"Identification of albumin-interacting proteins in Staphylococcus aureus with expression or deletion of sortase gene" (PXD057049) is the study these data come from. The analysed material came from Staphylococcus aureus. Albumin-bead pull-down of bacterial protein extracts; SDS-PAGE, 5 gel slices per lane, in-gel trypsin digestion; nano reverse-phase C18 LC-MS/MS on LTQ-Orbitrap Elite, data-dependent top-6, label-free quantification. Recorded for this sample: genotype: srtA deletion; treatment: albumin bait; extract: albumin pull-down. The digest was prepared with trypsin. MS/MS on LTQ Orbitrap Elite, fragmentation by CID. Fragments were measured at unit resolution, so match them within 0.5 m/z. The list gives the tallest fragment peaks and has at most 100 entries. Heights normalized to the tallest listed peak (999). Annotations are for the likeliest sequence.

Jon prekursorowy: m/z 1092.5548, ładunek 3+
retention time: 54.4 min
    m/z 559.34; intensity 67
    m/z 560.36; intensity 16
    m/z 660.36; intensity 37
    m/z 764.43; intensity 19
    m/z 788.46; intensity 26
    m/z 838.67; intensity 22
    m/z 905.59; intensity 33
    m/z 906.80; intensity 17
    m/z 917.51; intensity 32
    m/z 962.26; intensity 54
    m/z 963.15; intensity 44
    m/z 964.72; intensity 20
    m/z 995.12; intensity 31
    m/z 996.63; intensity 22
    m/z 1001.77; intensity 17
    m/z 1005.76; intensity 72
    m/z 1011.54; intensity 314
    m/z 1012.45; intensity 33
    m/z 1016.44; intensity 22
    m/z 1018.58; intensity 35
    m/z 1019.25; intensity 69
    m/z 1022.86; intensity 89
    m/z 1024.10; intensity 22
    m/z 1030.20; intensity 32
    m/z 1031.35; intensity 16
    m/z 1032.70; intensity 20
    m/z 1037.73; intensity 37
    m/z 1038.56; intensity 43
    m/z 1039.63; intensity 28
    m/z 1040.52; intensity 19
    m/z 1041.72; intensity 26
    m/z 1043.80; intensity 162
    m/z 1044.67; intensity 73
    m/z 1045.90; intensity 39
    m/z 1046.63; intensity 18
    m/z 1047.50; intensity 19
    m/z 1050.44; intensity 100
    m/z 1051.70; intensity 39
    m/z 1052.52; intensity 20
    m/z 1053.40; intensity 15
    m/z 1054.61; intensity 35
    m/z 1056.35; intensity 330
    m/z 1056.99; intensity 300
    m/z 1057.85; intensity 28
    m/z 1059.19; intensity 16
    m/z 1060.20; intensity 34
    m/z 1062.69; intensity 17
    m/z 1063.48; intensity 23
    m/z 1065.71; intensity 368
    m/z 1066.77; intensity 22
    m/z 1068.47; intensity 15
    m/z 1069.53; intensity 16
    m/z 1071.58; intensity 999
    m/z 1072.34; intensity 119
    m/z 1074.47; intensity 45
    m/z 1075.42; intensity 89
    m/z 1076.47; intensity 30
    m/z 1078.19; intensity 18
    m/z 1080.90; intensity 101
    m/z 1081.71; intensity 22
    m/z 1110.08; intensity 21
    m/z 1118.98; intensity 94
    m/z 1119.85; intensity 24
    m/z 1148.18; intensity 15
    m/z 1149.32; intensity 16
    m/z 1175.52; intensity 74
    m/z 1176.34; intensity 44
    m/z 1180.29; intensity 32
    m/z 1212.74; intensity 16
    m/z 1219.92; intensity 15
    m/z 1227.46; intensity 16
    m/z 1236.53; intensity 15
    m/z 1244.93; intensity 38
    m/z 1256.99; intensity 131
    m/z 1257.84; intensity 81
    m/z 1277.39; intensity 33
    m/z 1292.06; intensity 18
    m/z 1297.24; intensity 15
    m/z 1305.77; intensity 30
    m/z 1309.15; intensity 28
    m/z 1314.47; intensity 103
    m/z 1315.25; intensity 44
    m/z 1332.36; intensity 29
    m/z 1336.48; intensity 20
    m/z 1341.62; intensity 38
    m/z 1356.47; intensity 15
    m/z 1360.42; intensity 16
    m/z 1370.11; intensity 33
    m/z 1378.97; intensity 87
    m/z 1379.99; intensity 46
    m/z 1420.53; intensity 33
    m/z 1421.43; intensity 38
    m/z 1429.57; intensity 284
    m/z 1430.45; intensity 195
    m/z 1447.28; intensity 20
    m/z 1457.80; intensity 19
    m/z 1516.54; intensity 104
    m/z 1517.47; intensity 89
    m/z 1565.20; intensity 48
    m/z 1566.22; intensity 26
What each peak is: 559.34 y5 | 660.36 y6 | 788.46 y7 | 917.51 y8 | 1054.61 y9 | 905.59 y15²⁺ | 962.26 y16²⁺ | 1018.58 y17²⁺ | 1075.42 y18²⁺ | 1118.98 y19²⁺ | 1256.99 y21²⁺ | 1314.47 y22²⁺ | 1378.97 y23²⁺ | 1429.57 y24²⁺ | 1516.54 y25²⁺ | 1011.54 y25³⁺ | 1043.80 y26³⁺ | 1180.29 b19²⁺ | 560.36 y5 13C
Peptide matches:
- M(+15.99)PC(+71.04)TEDYLSLILNRLC(+57.02)VLHEKTPVSEK - 85%
Modified residues: oxidation on M1, propionamide on C3 and carbamidomethylation on C16 | Calculated monoisotopic mass: 3274.6400 Da | Explained intensity: 27% | Bonds covered: 16 of 26 | Protein match: Albumin (ALB, P02769) | Residues: 469-495 | Precursor neutral mass: 3274.643 Da | Order not fixed by the main ion series: Y7-L8, N13-L18, P23-K27